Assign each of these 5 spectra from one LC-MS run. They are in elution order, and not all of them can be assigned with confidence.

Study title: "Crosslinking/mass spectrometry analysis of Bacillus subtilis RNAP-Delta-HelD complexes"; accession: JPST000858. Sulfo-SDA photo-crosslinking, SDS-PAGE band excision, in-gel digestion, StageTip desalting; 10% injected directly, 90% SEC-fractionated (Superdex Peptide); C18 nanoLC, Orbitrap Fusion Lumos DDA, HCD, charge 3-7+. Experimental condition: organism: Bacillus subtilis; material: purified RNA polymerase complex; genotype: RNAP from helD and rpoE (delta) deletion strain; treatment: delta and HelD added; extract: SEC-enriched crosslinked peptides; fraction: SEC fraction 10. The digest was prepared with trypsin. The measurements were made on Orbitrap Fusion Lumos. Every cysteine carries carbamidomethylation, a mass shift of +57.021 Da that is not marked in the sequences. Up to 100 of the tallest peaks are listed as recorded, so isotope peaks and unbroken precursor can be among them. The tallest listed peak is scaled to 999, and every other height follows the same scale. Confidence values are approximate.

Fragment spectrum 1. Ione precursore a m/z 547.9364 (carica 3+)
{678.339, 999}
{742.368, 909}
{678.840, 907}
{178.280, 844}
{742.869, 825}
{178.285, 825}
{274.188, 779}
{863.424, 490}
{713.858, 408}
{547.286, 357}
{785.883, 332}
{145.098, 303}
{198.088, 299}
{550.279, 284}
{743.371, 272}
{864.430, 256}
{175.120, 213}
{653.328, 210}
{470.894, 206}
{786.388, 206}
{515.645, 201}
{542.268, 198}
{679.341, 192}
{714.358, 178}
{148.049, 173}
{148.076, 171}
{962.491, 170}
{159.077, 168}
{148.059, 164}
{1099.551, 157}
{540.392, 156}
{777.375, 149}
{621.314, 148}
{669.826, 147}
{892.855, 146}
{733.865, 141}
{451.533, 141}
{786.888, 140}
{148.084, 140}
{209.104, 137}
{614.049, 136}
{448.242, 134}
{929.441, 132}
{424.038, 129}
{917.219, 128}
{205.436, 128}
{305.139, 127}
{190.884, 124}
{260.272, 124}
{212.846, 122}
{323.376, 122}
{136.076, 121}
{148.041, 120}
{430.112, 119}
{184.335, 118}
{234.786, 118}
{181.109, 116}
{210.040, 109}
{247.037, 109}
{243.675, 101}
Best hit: ASGAGGQHINTTDSAVR, high
Fragment matches:
ion	m/z
b2	159.077
y1	175.120
b3-H2O	198.088
y2	274.188
precursor-NH3 3+	542.268
y11 2+	621.314
y13-NH3 2+	669.826
y13 2+	678.339
y13 2+ isotope	678.840
y13 2+ 2nd isotope	679.341
y14 2+	713.858
y14 2+ isotope	714.358
y15 2+	742.368
y15 2+ isotope	742.869
y15 2+ 2nd isotope	743.371
y16-NH3 2+	777.375
y16 2+	785.883
y16 2+ isotope	786.388
y16 2+ 2nd isotope	786.888
y8	863.424
y8 isotope	864.430

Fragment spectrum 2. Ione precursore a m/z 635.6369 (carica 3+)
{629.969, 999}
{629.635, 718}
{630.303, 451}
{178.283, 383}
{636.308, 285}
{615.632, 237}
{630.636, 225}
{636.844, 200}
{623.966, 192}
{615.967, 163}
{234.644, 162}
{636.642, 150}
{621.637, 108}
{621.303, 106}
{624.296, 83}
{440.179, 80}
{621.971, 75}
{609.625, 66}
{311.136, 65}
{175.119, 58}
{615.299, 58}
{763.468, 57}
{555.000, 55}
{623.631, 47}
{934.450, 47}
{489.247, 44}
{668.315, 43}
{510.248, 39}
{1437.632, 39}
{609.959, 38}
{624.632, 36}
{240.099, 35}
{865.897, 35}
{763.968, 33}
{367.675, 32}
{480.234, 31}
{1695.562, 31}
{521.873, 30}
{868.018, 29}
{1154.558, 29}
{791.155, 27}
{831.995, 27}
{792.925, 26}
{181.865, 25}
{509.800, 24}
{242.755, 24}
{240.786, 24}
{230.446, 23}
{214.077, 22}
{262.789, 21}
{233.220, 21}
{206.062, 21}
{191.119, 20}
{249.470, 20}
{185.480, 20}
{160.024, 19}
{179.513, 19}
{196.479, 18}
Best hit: unknown

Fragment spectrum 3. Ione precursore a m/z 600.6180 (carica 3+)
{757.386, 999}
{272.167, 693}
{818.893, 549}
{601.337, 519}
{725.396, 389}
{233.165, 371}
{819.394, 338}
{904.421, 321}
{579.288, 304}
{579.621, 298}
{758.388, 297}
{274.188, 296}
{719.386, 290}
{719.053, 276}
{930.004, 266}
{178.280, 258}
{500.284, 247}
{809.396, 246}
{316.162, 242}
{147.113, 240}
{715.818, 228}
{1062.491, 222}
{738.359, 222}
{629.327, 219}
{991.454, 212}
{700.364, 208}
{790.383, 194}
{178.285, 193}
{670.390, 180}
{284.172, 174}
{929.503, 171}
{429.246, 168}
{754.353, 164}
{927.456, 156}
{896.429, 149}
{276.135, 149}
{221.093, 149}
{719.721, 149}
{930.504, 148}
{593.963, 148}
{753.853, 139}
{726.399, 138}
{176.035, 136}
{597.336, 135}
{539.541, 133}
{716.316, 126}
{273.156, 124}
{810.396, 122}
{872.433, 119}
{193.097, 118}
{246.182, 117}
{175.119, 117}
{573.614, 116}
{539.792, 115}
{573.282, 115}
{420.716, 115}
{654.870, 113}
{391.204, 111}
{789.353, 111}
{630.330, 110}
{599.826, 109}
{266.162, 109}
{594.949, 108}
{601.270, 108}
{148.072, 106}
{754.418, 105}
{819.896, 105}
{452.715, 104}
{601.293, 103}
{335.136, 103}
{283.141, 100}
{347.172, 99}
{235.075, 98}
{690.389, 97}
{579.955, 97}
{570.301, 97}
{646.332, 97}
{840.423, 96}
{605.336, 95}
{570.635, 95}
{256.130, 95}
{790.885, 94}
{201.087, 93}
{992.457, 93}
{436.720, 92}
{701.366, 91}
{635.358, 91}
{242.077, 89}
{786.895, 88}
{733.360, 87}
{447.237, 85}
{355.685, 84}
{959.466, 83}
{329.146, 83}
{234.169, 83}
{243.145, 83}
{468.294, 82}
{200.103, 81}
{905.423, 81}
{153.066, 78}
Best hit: unassigned

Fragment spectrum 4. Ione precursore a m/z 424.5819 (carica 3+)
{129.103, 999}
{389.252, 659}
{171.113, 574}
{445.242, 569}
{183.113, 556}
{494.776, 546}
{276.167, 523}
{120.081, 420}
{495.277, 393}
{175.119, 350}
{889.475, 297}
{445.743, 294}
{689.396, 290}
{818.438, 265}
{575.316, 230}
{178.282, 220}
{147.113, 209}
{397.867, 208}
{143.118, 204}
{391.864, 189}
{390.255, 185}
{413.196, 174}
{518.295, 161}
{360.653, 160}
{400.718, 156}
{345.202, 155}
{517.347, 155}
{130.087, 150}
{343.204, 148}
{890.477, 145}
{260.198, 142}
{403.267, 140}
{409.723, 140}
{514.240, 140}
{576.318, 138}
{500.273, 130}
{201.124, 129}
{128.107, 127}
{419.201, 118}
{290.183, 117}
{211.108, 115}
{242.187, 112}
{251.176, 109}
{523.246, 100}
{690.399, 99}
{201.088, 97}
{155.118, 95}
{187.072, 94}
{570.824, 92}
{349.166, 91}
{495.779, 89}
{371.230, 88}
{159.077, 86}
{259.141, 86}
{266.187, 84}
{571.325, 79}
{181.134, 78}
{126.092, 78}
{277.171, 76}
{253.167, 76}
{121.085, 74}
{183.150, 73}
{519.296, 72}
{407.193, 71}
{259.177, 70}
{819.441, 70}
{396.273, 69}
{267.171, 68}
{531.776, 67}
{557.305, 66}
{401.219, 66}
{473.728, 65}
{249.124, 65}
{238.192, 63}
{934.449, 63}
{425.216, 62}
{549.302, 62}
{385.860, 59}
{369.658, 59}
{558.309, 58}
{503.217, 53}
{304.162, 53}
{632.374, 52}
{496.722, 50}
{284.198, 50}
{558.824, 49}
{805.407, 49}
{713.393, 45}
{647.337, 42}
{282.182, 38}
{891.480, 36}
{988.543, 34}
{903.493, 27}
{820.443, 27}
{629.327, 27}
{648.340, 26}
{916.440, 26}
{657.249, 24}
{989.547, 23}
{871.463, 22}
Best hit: no peptide assigned

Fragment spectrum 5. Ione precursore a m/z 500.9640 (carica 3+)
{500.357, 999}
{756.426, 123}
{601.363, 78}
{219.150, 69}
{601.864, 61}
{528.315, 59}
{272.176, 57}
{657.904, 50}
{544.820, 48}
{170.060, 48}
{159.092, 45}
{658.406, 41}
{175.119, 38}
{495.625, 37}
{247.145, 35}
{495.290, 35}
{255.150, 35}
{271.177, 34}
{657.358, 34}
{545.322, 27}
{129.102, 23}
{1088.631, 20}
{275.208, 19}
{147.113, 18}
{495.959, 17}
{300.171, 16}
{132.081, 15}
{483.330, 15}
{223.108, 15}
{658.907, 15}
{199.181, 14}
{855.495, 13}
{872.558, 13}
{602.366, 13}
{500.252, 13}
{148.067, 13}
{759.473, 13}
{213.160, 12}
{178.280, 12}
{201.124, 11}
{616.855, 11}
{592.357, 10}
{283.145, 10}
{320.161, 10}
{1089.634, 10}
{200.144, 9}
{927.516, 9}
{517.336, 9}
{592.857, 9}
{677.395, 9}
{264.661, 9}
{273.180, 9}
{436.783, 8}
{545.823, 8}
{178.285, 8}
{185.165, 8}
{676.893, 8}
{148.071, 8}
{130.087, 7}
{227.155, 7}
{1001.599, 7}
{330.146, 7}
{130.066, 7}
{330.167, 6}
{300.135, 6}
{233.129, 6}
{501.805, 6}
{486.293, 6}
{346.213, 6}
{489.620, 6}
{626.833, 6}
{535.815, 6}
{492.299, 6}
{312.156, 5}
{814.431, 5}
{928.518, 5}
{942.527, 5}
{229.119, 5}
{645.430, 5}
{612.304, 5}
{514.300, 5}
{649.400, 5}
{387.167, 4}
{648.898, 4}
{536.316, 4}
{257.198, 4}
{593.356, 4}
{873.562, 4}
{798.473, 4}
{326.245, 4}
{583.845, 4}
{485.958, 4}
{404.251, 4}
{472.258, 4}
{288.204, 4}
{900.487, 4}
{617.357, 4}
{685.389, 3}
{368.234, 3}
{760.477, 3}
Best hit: WLLSELNKLEKK, high
Fragment matches:
ion	m/z
y1-H2O	129.102
y1-NH3	130.087
y1	147.113
immonium W	159.092
y2-H2O	257.198
a2	272.176
a2 isotope	273.180
y2	275.208
b2	300.171
internal LSE-H2O	312.156
internal LSE	330.167
y3	404.251
y7 2+	436.783
y8-H2O 2+	492.299
precursor-NH3 3+	495.290
precursor-NH3 3+ isotope	495.625
precursor-NH3 3+ 2nd isotope	495.959
y4	517.336
y9-H2O 2+	535.815
y9-H2O 2+ isotope	536.316
y9 2+	544.820
y9 2+ isotope	545.322
y9 2+ 2nd isotope	545.823
y10-H2O 2+	592.357
y10-H2O 2+ isotope	592.857
y10-H2O 2+ 2nd isotope	593.356
y10 2+	601.363
y10 2+ isotope	601.864
y10 2+ 2nd isotope	602.366
y5	645.430
y11-H2O 2+	648.898
y11-H2O 2+ isotope	649.400
y11 2+	657.904
y11 2+ isotope	658.406
y11 2+ 2nd isotope	658.907
y6	759.473
y6 isotope	760.477
y7	872.558
y7 isotope	873.562
y8	1001.599
y9	1088.631
y9 isotope	1089.634